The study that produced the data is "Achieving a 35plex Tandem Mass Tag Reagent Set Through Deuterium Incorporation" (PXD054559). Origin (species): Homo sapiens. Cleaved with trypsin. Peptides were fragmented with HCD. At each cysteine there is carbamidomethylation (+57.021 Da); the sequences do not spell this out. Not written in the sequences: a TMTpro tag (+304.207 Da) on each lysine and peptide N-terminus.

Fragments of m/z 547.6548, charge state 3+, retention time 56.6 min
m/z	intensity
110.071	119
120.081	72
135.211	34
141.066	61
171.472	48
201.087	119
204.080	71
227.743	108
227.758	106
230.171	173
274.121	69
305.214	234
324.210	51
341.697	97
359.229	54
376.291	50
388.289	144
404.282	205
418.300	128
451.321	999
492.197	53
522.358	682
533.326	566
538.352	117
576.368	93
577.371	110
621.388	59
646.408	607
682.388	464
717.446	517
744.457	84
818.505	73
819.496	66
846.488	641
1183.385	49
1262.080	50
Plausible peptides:
1. VELAEICAK, 0.99
Chemical formula: C60[13C]14H127N13[15N]4O21S | Theoretical neutral mass: 1639.9464 Da | Error: -2.3 ppm | Matched intensity: 73% | Cleavages seen: 8 of 8 | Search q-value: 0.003 | Protein: N-acetylgalactosamine kinase (GALK2, Q01415) | Position in protein: 169-177 | Precursor neutral mass: 1639.943 Da
Assigned peaks: 201.09 (internal AE) | 274.12 (internal IC) | 305.21 (whole tag) | 341.70 (y3++) | 376.29 (a1+) | 404.28 (b1+) | 451.32 (y1+) | 522.36 (y2+) | 533.33 (b2+) | 646.41 (b3+) | 682.39 (y3+) | 717.45 (b4+) | 846.49 (b5+)